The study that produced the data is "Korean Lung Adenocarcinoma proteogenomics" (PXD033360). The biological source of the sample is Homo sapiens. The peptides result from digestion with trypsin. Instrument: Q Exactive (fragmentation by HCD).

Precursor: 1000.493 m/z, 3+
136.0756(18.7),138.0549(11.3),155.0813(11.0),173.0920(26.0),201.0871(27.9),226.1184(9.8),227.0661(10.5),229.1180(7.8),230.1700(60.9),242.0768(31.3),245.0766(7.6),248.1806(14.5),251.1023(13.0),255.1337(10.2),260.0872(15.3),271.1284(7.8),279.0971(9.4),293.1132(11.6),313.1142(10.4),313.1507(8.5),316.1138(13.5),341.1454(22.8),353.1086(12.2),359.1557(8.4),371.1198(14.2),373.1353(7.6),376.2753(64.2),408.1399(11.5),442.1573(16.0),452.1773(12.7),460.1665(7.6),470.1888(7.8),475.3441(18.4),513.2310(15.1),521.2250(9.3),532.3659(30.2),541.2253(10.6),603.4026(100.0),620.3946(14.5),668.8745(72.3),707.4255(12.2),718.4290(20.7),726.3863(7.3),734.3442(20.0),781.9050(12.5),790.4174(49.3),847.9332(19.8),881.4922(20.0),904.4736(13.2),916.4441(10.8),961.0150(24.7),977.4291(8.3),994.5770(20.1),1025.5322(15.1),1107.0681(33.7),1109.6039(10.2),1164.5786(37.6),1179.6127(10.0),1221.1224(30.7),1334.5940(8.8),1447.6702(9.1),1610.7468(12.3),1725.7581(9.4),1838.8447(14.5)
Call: AEDGSVIDYELIDQDARDLYDAGVK[TMT6plex]
Match probability: 99%
Mods: a TMT 6/10/11-plex tag on K25
Elemental formula: C127[13C]4H204N31[15N]O48
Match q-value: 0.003
Observed mass: 2998.457 Da
Stretches of unproven order: A1-E2, A16-R17
Annotation:
136.0756(18.7) "imm(Y)",138.0549(11.3) "?",155.0813(11.0) "?",173.0920(26.0) "a2",201.0871(27.9) "b2",226.1184(9.8) "?",227.0661(10.5) "int. ED-H2O",229.1180(7.8) "int. ID",230.1700(60.9) "tag ion",242.0768(31.3) "int. DGS-H2O",245.0766(7.6) "int. ED",248.1806(14.5) "?",251.1023(13.0) "int. DY-CO",255.1337(10.2) "?",260.0872(15.3) "int. DGS",271.1284(7.8) "?",279.0971(9.4) "int. DY",293.1132(11.6) "int. YE",313.1142(10.4) "?",313.1507(8.5) "?",316.1138(13.5) "b3",341.1454(22.8) "?",353.1086(12.2) "?",359.1557(8.4) "int. DGSV",371.1198(14.2) "?",373.1353(7.6) "b4",376.2753(64.2) "y1",408.1399(11.5) "int. DYE",442.1573(16.0) "b5-H2O",452.1773(12.7) "?",460.1665(7.6) "b5",470.1888(7.8) "?",475.3441(18.4) "y2",513.2310(15.1) "?",521.2250(9.3) "int. IDYE",532.3659(30.2) "y3",541.2253(10.6) "b6-H2O",603.4026(100.0) "y4",620.3946(14.5) "?",668.8745(72.3) "y10++",707.4255(12.2) "?",718.4290(20.7) "y5",726.3863(7.3) "y11++",734.3442(20.0) "?",781.9050(12.5) "y12-NH3++",790.4174(49.3) "y12++",847.9332(19.8) "y13++",881.4922(20.0) "y6",904.4736(13.2) "y14++",916.4441(10.8) "?",961.0150(24.7) "y15++",977.4291(8.3) "?",994.5770(20.1) "y7",1025.5322(15.1) "y16++",1107.0681(33.7) "y17++",1109.6039(10.2) "y8",1164.5786(37.6) "y18++",1179.6127(10.0) "?",1221.1224(30.7) "y19++",1334.5940(8.8) "?",1447.6702(9.1) "?",1610.7468(12.3) "?",1725.7581(9.4) "?",1838.8447(14.5) "?"